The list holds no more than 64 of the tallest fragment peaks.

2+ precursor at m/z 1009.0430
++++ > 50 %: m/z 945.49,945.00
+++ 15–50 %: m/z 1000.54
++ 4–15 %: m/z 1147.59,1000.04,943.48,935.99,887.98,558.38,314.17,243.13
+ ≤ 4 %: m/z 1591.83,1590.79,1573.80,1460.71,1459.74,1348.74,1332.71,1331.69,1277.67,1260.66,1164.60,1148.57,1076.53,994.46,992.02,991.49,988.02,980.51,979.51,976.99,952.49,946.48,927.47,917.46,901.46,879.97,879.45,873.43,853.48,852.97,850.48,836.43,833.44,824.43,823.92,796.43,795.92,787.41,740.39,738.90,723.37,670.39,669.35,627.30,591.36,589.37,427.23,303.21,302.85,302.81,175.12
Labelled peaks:
303.21 → y2
558.38 → y4
850.48 → y6
979.51 → y7
1164.60 → y9
1348.74 → y11
738.90 → y12(2+)
795.92 → y13(2+)
887.98 → y15(2+)
952.49 → y16(2+)
243.13 → b2
314.17 → b3
669.35 → b6
740.39 → b7
853.48 → b8
935.99 → b16(2+)
670.39 → y5-NH3
1076.53 → y8-NH3
1147.59 → y9-NH3
1260.66 → y10-NH3
1331.69 → y11-NH3
1573.80 → y13-NH3
787.41 → y13-NH3(2+)
879.45 → y15-NH3(2+)
943.48 → y16-H2O(2+)
723.37 → b7-NH3
927.47 → b16-NH3(2+)
1000.04 → parent-H2O(2+)
1000.54 → parent-NH3(2+)
Matches:
1) IEAINQAIANEYEVRRK (0.99)
Formula: C87H145N27O28
Monoisotopic mass: 2016.0752 Da
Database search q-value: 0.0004
From protein: Protein FAM98A (Fam98a, Q3TJZ6)

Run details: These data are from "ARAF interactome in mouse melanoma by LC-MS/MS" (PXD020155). The biological source of the sample is Mus musculus. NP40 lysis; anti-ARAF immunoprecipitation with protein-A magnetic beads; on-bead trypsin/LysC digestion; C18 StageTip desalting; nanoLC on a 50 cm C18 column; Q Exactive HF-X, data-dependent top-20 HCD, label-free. Recorded for this sample: strain: NRAS-mutated mouse melanoma cells; material: cultured melanoma cells; medium: HAM F-12 with 10% fetal bovine serum; extract: anti-ARAF immunoprecipitation, on-bead tryptic digest. Proteolytic enzyme: trypsin. Instrument: Q Exactive HF-X; fragmentation: HCD.